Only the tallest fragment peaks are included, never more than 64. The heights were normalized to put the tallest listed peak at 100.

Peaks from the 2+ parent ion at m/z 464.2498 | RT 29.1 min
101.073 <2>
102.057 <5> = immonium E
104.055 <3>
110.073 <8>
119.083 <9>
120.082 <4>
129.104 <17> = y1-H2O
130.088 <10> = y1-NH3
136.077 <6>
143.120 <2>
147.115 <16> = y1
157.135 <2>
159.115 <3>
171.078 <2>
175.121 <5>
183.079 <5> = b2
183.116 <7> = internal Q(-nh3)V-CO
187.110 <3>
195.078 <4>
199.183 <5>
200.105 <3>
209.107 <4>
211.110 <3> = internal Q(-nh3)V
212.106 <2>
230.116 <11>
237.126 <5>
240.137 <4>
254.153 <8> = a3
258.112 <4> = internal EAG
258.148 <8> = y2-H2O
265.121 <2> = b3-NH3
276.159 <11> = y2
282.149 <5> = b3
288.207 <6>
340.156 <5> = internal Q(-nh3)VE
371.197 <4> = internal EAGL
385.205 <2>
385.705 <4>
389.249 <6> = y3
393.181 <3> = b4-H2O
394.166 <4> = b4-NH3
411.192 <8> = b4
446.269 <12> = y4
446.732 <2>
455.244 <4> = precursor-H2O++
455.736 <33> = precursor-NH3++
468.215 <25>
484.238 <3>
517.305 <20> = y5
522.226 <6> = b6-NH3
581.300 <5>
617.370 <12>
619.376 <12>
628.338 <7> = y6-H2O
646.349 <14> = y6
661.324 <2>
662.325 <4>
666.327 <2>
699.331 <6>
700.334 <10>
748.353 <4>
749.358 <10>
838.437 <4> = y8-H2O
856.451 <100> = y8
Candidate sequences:
1. AQ(-nh3)VEAGLEK - fair
Measured neutral mass: 926.485 Da

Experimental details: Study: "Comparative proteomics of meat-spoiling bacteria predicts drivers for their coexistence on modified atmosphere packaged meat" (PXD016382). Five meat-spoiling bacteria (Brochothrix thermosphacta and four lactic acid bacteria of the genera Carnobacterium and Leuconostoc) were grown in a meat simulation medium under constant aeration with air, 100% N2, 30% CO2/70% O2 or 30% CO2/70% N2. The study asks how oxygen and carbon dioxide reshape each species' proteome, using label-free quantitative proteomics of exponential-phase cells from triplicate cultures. Conditions of this sample: material: bacterial cells; medium: meat simulation medium; time: exponential growth phase. Enzyme: trypsin. The fragmentation method was HCD, and the measurements were made on Q Exactive HF-X.